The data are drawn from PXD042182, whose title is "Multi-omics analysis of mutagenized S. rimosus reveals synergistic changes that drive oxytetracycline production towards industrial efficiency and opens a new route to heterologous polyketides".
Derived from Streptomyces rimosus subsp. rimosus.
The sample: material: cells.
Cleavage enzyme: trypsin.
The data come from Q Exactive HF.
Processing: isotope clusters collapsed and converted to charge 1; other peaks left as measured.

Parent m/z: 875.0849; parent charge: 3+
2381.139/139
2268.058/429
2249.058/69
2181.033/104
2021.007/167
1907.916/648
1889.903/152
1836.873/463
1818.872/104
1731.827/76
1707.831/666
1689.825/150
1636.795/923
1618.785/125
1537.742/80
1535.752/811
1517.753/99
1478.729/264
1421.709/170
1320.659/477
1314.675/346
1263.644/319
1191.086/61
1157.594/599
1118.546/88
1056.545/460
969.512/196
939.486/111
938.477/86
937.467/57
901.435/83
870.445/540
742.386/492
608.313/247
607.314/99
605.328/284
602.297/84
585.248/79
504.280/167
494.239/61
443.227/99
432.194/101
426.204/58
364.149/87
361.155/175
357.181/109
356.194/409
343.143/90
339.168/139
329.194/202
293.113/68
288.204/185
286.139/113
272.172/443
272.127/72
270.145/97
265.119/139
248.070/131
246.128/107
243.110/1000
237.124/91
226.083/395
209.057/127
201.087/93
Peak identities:
201.087	internal AE
226.083	b2-NH3
237.124	internal TY-CO
243.110	b2
248.070	internal SC(cam)
265.119	internal TY
272.127	internal AEA
288.204	y2
339.168	b3-NH3
343.143	internal LSC(cam)-H2O
356.194	b3
361.155	internal LSC(cam)
426.204	b4-NH3
432.194	internal SC(cam)IA
443.227	b4
504.280	y4
585.248	b5-H2O
605.328	y5
742.386	y6
870.445	y7
969.512	y8
1056.545	y9
1157.594	y10
1191.086	y22++
1320.659	y11
1421.709	y12
1478.729	y13
1517.753	y14-H2O
1535.752	y14
1618.785	y15-H2O
1636.795	y15
1689.825	y16-H2O
1707.831	y16
1818.872	y17-H2O
1836.873	y17
1889.903	y18-H2O
1907.916	y18
2021.007	y19
2181.033	y20
2268.058	y21
2381.139	y22
Candidate: NQLSC(cam)IAEATGGTYTSVQHTSELR
Match probability: 0.99
Mods: carbamidomethylation on C5
Chemical formula: C108H175N33O41S
Mass error: -0.6 ppm
Explained intensity: 79%
Cleavages seen: 20 of 23
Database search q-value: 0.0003
Protein: von Willebrand factor type A domain protein (SRIMR7_09425, A0ABY3YYI2)
Organism: Streptomyces rimosus
Residues the ladder does not order: N1-Q2, S21-E22, L23-R24